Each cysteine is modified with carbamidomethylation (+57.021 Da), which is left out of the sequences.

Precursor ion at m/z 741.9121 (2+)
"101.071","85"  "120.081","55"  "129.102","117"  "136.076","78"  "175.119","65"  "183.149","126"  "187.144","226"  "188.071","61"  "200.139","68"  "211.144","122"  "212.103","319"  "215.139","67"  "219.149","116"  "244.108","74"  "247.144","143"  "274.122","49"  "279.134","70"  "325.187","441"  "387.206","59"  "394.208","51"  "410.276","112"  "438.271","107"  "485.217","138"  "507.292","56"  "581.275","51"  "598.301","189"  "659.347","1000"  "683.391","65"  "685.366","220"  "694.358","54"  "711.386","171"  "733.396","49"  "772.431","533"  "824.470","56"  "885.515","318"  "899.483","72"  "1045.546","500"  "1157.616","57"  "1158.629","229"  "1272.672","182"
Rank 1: IPNLCILPASQTR [99%]
Mods: only the fixed ones
Molecular formula: C64H111N19O19S
Theoretical neutral mass: 1481.8024 Da
Precursor mass error: +4.9 ppm
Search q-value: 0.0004
Protein match: Septum site-determining protein MinD (minD, Q5ZUR8)
Residues: 80-92
Interpreted peaks:
Imm-Q	101.071
y(1)	175.119
a(2)	183.149
b(2)	211.144
internal-PN	212.103
internal-LC	274.122
b(3)	325.187
internal-LCI	387.206
a(4)	410.276
b(4)	438.271
internal-PNLC	485.217
b(5)-NH3	581.275
b(5)	598.301
y(6)	659.347
a(6)	683.391
y(12)^2	685.366
b(6)-NH3	694.358
b(6)	711.386
p-NH3^2	733.396
y(7)	772.431
b(7)	824.470
y(8)	885.515
y(9)	1045.546
y(10)	1158.629
y(11)	1272.672

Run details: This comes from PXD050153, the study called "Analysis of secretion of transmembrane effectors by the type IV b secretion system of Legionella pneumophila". organism=Legionella pneumophila. The protease here was trypsin. Tandem mass spectra were obtained on Q Exactive by means of HCD fragmentation.